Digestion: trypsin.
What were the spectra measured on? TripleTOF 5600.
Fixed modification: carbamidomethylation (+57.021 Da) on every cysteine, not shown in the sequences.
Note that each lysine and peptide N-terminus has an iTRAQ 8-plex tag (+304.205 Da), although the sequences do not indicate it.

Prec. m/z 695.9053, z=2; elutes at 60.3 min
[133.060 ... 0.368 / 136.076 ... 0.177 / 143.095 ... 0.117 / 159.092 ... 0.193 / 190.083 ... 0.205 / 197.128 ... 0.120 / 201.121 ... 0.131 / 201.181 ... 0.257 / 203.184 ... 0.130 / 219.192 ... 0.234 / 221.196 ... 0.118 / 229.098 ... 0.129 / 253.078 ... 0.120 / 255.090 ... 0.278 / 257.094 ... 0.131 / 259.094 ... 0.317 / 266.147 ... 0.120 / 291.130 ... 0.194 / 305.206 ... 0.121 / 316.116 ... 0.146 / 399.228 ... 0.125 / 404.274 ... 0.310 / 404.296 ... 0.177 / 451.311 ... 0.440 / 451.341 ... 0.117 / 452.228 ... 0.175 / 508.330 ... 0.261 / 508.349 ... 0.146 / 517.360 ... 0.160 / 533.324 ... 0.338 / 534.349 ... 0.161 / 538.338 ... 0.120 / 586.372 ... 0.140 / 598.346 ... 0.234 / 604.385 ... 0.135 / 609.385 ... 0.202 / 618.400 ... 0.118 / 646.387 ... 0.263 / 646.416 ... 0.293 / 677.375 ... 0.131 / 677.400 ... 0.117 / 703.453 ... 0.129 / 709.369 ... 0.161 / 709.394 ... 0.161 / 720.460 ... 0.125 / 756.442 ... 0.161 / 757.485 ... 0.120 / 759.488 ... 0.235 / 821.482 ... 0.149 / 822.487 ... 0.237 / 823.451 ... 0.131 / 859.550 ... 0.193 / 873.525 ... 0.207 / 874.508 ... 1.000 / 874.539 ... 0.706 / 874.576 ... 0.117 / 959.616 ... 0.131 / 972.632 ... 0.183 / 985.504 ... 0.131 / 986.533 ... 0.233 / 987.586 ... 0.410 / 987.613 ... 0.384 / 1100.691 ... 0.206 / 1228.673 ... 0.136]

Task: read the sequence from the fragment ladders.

With m/z 695.9053 and charge 2+, the precursor has a neutral mass of 1389.796 Da.

The y ions, taken from the C-terminus, build up from water plus a proton (19.018):
y1 133.060: +114.042 = N
y2 190.083: +57.023 = G
y3 291.130: +101.047 = T
Beyond the last y ion, up to the whole peptide (MH+): 1099.67 = an unread stretch

Series: b; read from: N-terminus; start: a proton (1.007):
b1 404.274: +403.267 = V with the terminal +304.21
b2 533.324: +129.050 = E
b3 646.416: +113.092 = L/I
b4 759.488: +113.072 = L/I
b5 874.508: +115.020 = D
b7 1100.691: +226.183 = maybe L/I + L/I
Interval from the last b ion to the full peptide (MH+ less H2O): 272.10 = an unread stretch

Sequence with mass gaps: VELLD<gap 226.183>TGN. I and L are not distinguished.

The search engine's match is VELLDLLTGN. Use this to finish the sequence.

Gap 226.183 -> LL (226.168)
Whole peptide: calculated 1389.802 Da, measured 1389.796.

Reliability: 0.99
Identified fragments:
  133.060 y1
  190.083 y2
  291.130 y3
  404.274 b1
  533.324 b2
  646.416 b3
  759.488 b4
  874.508 b5
  987.613 b6
  1100.691 b7